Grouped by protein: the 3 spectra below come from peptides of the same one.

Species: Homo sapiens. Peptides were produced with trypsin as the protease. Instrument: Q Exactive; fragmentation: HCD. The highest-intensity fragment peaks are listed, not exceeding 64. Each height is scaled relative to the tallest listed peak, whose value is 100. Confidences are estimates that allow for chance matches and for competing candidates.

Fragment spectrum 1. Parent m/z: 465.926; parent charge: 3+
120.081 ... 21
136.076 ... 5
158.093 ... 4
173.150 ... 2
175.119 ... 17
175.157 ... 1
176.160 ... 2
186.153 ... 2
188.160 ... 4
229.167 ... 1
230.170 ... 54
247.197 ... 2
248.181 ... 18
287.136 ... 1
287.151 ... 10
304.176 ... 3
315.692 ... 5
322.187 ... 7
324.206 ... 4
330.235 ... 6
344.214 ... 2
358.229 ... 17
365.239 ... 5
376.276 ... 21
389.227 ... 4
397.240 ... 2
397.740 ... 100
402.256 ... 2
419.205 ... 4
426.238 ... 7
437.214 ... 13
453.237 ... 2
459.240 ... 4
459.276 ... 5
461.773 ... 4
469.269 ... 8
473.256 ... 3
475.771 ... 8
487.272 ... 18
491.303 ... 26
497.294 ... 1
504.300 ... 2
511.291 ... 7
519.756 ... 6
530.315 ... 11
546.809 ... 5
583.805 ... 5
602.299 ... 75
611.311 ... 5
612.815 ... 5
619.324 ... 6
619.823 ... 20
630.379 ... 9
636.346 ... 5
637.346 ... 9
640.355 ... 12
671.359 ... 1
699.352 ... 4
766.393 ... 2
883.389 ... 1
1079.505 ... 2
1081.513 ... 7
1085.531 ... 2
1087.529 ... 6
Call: (+229.16)-QEDFRDK(+229.16) - confident
Explained peaks:
397.740  y4^2
602.299  b3
230.170  intact tag
491.303  y2
120.081  Imm-F
376.276  y1
487.272  b2
358.229  b1
630.379  y3-17
330.235  a1
459.276  a2
315.692  y3-17^2
389.227  y4-17^2
324.206  y3^2
419.205  internal DFR
304.176  internal FR
453.237  b5^2

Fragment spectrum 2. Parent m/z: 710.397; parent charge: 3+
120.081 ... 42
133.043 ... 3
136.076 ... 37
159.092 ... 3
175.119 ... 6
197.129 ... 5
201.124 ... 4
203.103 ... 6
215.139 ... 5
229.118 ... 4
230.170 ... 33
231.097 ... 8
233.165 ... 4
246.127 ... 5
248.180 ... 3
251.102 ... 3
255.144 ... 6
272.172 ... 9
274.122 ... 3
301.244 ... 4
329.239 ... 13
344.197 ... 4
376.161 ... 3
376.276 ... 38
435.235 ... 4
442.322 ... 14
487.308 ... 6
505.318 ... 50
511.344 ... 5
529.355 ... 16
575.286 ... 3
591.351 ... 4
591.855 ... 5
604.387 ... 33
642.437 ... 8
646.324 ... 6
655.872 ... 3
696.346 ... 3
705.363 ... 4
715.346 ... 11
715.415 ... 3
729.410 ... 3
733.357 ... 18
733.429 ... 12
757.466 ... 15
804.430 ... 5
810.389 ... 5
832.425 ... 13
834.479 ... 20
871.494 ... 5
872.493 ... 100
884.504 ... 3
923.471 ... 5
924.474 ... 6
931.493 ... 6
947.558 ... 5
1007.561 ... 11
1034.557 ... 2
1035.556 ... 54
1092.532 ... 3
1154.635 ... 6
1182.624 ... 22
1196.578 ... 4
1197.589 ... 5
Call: (+229.16)-VLSLDDYFITEVEK(+229.16) - confident
Explained peaks:
872.493  b6
1035.556  b7
505.318  y2
120.081  Imm-F
376.276  y1
136.076  Imm-Y
604.387  y3
230.170  intact tag
1182.624  b8
834.479  y5
529.355  b3
757.466  b5
442.322  b2
329.239  b1
733.429  y4
1007.561  a7
642.437  b4
231.097  internal TE
1154.635  a8
487.308  y2-18
203.103  internal TE-28
197.129  internal IT-18
511.344  b3-18
947.558  y6
215.139  internal IT
201.124  internal LS
301.244  a1
229.118  internal LD
715.415  y4-18

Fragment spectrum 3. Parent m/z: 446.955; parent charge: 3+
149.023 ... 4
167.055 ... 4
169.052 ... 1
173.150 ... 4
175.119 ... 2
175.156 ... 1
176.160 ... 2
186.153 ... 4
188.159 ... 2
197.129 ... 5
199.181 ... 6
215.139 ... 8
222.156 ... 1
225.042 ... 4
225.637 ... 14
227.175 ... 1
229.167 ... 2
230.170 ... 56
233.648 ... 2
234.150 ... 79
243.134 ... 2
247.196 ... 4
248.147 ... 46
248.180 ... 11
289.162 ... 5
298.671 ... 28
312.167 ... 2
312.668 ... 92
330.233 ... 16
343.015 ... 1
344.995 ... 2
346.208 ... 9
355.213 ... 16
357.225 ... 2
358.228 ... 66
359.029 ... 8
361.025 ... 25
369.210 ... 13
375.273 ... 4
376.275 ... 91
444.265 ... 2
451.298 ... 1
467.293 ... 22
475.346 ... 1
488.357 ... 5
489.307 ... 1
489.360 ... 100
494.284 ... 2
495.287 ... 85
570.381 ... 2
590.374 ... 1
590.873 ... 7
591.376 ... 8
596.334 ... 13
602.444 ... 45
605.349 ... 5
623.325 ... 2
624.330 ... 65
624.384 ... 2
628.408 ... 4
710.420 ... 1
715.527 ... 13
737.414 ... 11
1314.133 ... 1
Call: (+229.16)-QHEIILK(+229.16) - confident
Explained peaks:
489.360  y2
312.668  b3^2
376.275  y1
495.287  b2
358.228  b1
624.330  b3
230.170  intact tag
248.147  b2^2
602.444  y3
467.293  a2
330.233  a1
715.527  y4
369.210  b4^2
596.334  a3
737.414  b4
215.139  internal EI-28
199.181  internal II-28
243.134  internal EI
227.175  internal II

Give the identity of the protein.
YLP motif-containing protein 1 (YLPM1, P49750).